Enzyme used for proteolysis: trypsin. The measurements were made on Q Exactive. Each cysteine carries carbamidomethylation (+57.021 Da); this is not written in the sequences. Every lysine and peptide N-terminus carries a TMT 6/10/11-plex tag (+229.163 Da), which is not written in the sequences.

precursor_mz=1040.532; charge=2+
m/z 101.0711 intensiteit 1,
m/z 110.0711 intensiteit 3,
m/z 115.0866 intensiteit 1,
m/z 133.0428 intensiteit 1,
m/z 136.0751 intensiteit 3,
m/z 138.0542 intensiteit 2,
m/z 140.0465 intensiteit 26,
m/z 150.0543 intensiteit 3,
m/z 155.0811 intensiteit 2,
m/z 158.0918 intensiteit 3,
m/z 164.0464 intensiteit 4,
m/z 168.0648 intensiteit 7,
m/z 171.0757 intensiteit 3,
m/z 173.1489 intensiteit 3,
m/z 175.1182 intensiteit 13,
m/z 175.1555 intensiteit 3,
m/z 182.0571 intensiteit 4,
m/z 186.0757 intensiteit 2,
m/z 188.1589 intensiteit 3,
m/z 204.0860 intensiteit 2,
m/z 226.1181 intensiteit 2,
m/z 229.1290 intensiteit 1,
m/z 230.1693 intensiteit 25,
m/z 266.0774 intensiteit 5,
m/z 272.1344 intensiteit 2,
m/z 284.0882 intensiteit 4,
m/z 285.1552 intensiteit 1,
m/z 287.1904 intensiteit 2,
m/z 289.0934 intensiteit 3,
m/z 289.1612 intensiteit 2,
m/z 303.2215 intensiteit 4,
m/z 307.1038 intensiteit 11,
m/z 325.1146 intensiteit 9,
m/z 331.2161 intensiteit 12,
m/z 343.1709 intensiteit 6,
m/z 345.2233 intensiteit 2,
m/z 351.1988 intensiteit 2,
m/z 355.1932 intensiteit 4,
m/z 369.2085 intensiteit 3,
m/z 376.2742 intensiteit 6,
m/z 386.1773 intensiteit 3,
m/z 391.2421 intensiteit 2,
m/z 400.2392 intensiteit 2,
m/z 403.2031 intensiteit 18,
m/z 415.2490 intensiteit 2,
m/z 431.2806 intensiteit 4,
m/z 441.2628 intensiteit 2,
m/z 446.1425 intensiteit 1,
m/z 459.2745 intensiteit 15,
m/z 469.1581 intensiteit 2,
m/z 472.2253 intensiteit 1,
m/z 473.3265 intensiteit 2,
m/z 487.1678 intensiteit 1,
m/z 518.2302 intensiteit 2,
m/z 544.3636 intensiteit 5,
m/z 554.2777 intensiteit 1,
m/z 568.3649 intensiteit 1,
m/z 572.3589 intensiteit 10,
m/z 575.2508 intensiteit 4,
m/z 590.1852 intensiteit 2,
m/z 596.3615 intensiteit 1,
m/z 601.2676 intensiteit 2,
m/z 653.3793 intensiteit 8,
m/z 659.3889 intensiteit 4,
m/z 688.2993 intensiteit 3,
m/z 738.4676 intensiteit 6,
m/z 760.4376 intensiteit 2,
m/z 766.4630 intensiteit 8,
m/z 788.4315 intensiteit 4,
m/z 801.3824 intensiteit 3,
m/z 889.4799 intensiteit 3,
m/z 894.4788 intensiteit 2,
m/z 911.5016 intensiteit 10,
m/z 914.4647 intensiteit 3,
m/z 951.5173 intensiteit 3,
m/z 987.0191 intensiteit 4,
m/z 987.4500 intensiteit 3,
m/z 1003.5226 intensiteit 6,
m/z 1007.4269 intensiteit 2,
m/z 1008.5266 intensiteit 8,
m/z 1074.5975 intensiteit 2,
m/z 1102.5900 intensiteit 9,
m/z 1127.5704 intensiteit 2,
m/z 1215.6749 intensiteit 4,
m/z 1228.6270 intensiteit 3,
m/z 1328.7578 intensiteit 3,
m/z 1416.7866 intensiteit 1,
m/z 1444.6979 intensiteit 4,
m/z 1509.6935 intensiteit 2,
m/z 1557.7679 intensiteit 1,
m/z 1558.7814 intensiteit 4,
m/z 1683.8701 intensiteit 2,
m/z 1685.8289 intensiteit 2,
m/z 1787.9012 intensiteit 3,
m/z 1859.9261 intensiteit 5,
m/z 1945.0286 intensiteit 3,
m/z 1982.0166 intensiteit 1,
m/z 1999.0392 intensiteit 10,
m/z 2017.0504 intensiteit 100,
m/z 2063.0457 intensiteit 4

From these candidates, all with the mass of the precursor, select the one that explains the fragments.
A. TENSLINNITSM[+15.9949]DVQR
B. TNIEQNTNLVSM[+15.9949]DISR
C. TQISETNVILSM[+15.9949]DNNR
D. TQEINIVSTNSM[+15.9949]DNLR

TQISETNVILSM[+15.9949]DNNR, choice C.

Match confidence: confident, 99%
Fragment matches: 101.0711 [immonium Q] | 158.0918 [y1-NH3] | 175.1182 [y1] | 230.1693 [whole tag] | 272.1344 [y2-NH3] | 289.1612 [y2] | 303.2215 [a1] | 331.2161 [b1] | 386.1773 [y3-NH3] | 403.2031 [y3] | 431.2806 [a2] | 441.2628 [b2-H2O] | 459.2745 [b2] | 518.2302 [y4] | 544.3636 [a3] | 572.3589 [b3] | 601.2676 [y5-CH4SO] | 659.3889 [b4] | 688.2993 [y6-CH4SO] | 760.4376 [a5] | 788.4315 [b5] | 801.3824 [y7-CH4SO] | 889.4799 [b6] | 914.4647 [y8-CH4SO] | 1003.5226 [b7] | 1008.5266 [p-CH4SO^2+] | 1074.5975 [a8] | 1102.5900 [b8] | 1127.5704 [y10-CH4SO] | 1215.6749 [b9] | 1228.6270 [y11-CH4SO] | 1328.7578 [b10] | 1444.6979 [y13-CH4SO] | 1685.8289 [y15-CH4SO]